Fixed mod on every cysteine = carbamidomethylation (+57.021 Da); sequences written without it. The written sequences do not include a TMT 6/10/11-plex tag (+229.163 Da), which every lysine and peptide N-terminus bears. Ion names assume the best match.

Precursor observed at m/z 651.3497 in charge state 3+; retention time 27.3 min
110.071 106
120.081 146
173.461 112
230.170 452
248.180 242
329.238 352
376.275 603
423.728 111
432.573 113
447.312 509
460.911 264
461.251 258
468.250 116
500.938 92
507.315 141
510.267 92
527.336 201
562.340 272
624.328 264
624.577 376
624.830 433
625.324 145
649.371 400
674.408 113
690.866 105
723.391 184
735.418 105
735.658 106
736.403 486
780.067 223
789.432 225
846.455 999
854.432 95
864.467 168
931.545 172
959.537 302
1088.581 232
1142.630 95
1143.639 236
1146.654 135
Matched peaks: 376.275 is y1; 447.312 is y2; 562.340 is y3; 649.371 is y4; 736.403 is y5; 864.467 is y6; 329.238 is b1; 527.336 is b3; 674.408 is b4; 789.432 is b5; 846.455 is b6; 959.537 is b7; 1088.581 is b8; 423.728 is y6-H2O++; 931.545 is a7; 120.081 is imm F; 230.170 is intact tag
Rank 1: VPTFDGLEQSSDAK [very high]
Theoretical neutral mass: 1951.0304 Da | Error: -1.6 ppm | Share of listed intensity explained: 59% | Measured neutral mass: 1951.027 Da | Order not shown by the fragments: P2-T3

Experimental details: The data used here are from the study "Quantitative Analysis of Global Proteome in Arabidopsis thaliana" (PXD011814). The sample material stems from Arabidopsis thaliana. Sample details: material: seedling. Digestion of the proteins employed trypsin. MS2 spectra: HCD, acquired on Q Exactive.